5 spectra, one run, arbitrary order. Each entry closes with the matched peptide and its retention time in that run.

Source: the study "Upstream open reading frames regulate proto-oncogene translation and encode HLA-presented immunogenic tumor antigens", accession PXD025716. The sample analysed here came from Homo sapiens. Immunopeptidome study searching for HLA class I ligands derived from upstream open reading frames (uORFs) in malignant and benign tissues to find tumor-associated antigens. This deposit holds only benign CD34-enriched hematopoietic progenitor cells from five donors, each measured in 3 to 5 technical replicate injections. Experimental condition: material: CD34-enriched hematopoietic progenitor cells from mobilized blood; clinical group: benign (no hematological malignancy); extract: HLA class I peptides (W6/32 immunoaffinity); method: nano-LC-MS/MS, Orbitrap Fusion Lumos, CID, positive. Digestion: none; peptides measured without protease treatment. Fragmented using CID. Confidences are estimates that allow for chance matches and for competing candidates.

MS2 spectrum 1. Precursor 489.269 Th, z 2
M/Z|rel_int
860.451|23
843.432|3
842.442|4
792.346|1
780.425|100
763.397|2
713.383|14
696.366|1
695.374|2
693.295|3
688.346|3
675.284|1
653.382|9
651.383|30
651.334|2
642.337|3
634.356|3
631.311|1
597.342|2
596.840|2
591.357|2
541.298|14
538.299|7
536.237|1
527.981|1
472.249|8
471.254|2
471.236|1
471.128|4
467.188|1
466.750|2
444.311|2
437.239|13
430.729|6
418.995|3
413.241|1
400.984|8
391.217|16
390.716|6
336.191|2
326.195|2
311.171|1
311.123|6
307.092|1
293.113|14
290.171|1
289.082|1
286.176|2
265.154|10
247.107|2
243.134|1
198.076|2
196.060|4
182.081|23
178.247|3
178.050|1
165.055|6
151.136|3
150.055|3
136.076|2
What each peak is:
265.154,y2+
336.191,y3+
437.239,y4+
413.241,b4+
541.298,b5+
713.383,b7+
860.451,b8+
695.374,b7-H2O+
842.442,b8-H2O+
Match: ILDAQTAFV, probability 99%
Recorded at 65.8 min

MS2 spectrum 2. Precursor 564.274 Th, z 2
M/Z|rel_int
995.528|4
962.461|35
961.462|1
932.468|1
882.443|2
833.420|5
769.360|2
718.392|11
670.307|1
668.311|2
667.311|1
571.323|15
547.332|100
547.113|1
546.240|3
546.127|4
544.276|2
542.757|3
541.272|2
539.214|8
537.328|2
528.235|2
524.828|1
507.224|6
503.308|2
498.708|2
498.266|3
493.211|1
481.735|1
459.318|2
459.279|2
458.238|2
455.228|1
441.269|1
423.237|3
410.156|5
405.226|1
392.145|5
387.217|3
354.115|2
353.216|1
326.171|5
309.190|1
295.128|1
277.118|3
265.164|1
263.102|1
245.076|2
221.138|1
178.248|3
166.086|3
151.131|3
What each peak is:
166.086,y1+
295.128,y2+
410.156,y3+
670.307,y5+
458.238,b4+
571.323,b5+
718.392,b6+
833.420,b7+
962.461,b8+
277.118,y2-H2O+
392.145,y3-H2O+
539.214,y4-H2O+
Match: VPNFIFDEF, probability 99%
Recorded at 93.4 min

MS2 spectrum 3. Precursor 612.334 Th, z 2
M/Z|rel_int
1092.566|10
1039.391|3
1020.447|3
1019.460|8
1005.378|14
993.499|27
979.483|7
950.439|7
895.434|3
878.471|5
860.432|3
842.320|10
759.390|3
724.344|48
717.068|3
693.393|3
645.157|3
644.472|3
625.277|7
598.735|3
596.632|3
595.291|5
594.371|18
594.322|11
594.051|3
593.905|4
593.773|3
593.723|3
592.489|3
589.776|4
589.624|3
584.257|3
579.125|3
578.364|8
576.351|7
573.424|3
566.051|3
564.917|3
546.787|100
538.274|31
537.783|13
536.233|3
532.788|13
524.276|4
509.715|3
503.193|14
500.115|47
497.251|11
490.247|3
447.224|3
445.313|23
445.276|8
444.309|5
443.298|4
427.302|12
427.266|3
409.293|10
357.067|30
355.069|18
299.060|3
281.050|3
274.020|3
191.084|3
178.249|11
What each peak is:
759.390,y7+
578.364,b5+
693.393,b6+
878.471,b8+
993.499,b9+
497.251,b9++
1092.566,b10+
546.787,b10++
537.783,b10-H2O++
538.274,b10-NH3++
Match: THIILDNADVL, probability 99%
Recorded at 60.8 min

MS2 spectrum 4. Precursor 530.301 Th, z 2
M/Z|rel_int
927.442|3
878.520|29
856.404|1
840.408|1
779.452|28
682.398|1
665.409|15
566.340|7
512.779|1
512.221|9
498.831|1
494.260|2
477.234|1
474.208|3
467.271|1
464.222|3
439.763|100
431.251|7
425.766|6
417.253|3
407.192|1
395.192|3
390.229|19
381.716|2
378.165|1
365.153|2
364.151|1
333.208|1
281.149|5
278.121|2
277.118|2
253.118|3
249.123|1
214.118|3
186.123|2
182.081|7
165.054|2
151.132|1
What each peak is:
182.081,y1+
281.149,y2+
395.192,y3+
494.260,y4+
467.271,b4+
566.340,b5+
665.409,b6+
333.208,b6++
779.452,b7+
390.229,b7++
878.520,b8+
439.763,b8++
378.165,y3-NH3+
477.234,y4-NH3+
381.716,b7-NH3++
431.251,b8-NH3++
186.123,internal VN-CO
214.118,internal VN
Match: RPVNVVNVY, probability 99%
Recorded at 40.3 min

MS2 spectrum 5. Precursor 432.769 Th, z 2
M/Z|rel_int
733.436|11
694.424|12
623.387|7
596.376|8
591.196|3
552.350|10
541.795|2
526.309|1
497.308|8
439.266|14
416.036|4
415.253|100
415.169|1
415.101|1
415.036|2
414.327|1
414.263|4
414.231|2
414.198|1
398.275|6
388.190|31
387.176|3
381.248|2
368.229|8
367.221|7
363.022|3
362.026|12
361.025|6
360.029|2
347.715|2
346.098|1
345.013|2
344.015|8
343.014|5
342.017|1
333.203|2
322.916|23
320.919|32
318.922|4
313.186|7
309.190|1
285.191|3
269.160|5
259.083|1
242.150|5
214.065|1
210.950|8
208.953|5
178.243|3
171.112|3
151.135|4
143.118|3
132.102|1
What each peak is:
132.102,y1+
269.160,y2+
368.229,y3+
439.266,y4+
552.350,y5+
623.387,y6+
694.424,y7+
347.715,y7++
171.112,b2+
242.150,b3+
313.186,b4+
497.308,b6+
596.376,b7+
733.436,b8+
367.221,b8++
143.118,a2+
285.191,a4+
Match: GLAALAVHL, probability 99%
Recorded at 62.6 min